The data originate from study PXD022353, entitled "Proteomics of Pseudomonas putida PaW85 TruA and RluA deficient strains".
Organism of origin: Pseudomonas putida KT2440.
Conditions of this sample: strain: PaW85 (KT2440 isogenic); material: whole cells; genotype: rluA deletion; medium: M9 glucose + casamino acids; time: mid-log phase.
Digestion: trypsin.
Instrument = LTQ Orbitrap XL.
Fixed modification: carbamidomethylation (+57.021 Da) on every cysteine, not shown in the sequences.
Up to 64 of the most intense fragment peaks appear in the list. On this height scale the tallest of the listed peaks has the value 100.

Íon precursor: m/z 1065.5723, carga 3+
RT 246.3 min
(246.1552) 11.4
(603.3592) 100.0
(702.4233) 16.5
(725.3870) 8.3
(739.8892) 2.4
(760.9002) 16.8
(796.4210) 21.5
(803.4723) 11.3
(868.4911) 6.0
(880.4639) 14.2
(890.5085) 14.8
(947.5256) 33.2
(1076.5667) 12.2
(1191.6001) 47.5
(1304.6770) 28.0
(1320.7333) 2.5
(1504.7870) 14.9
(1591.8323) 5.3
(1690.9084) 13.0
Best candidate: IAEELGVRPQQVEAAVSLLDEGSTVPFIAR
ID confidence: 0.99
Mods: none; Chemical formula: C141H232N38O46; Calculated mass: 3193.6983 Da; Precursor error: -1.0 ppm; Protein: Transcriptional accessory protein (yhgF, Q88R88); Residues: 95-124; Organism: Pseudomonas putida; Measured neutral mass: 3193.695 Da; Order not shown by the fragments: I1-R8, P9-V12, S17-L18, P26-I28, A29-R30
Fragment annotation:
- 603.3592: y5
- 1191.6001: y11
- 947.5256: y9
- 1304.6770: y12
- 796.4210: b15^2
- 760.9002: b14^2
- 702.4233: y6
- 1504.7870: y14
- 890.5085: y8
- 880.4639: b17-H2O^2
- 1690.9084: b16
- 1076.5667: y10
- 246.1552: y2
- 803.4723: y7
- 725.3870: b13^2
- 868.4911: b8
- 1591.8323: b15
- 1320.7333: b12